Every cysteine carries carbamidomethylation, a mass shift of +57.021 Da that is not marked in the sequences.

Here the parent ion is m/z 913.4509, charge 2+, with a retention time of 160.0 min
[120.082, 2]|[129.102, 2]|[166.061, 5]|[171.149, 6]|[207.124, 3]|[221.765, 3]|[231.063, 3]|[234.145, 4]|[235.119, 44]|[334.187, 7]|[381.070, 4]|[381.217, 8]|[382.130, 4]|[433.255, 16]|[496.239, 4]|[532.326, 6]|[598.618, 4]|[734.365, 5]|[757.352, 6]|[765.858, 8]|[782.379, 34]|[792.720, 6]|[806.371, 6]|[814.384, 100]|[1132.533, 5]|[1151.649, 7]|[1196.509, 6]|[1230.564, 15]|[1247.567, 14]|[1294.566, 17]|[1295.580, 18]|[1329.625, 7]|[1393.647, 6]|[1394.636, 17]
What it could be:
1. VVPHVVM[Oxidation]QYNFDFSK - secure, 99%
Mods: oxidation on M7
Monoisotopic mass: 1824.8869 Da
Mass error: +0.2 ppm
Intensity explained: 73%
Bond coverage: 8 of 14
Taxon: Homo sapiens
Neutral mass: 1824.887 Da
Fragment ions:
[120.082, 2] = immonium F|[129.102, 2] = y1-H2O|[166.061, 5] = n/a|[171.149, 6] = a2|[207.124, 3] = PH-CO internal|[221.765, 3] = n/a|[231.063, 3] = n/a|[234.145, 4] = y2|[235.119, 44] = PH internal|[334.187, 7] = VPH internal|[381.070, 4] = n/a|[381.217, 8] = y3|[382.130, 4] = n/a|[433.255, 16] = b4|[496.239, 4] = y4|[532.326, 6] = b5|[598.618, 4] = n/a|[734.365, 5] = n/a|[757.352, 6] = y6|[765.858, 8] = y12²⁺|[782.379, 34] = y13-CH4SO²⁺|[792.720, 6] = n/a|[806.371, 6] = n/a|[814.384, 100] = y13²⁺|[1132.533, 5] = n/a|[1151.649, 7] = n/a|[1196.509, 6] = n/a|[1230.564, 15] = n/a|[1247.567, 14] = n/a|[1294.566, 17] = y10|[1295.580, 18] = y10 13C|[1329.625, 7] = n/a|[1393.647, 6] = y11|[1394.636, 17] = n/a

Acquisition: The sample is from Homo sapiens. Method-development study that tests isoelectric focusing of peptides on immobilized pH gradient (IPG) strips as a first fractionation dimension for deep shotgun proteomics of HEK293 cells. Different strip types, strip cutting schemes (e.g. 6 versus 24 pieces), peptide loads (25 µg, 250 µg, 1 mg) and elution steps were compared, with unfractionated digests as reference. Protein cleavage by trypsin. The peptide ions were fragmented by HCD.